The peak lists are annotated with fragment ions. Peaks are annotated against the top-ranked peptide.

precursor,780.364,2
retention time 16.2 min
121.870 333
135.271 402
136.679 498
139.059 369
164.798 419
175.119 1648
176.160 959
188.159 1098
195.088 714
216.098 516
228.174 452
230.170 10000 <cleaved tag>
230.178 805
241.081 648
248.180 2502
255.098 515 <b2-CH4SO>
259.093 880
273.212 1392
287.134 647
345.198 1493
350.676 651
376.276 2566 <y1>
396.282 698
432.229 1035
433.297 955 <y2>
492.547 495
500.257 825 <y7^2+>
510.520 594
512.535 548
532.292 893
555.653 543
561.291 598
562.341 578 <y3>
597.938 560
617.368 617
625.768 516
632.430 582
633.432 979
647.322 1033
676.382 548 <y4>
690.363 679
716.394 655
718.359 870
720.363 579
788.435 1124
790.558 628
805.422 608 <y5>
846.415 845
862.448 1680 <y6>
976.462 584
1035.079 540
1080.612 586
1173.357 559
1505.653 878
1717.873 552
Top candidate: (+42.01)-M(+15.99)EELHGENEGK(+229.16) 90%
PTMs: acetylation on the N-terminus, oxidation on M1 and a TMT 6/10/11-plex tag on K11; Calculated mass: 1558.7136 Da; Explained intensity: 34%; Backbone bonds with an ion: 7 of 10; Measured neutral mass: 1558.713 Da; Order not shown by the fragments: M1-L4
Another precursor seems to contribute: (+229.16)-DSQSAAGEEPETDGK(+229.16)K(+229.16) [z=3] - b2 432.23, b4 647.32, b5 718.36, y3 790.56, b7 846.42

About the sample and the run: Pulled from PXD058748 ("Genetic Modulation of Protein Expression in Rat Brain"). The sample comes from Rattus norvegicus. Conditions of this sample: material: whole brain. The digest was prepared with trypsin. Recorded with HCD fragmentation (instrument: Orbitrap Fusion).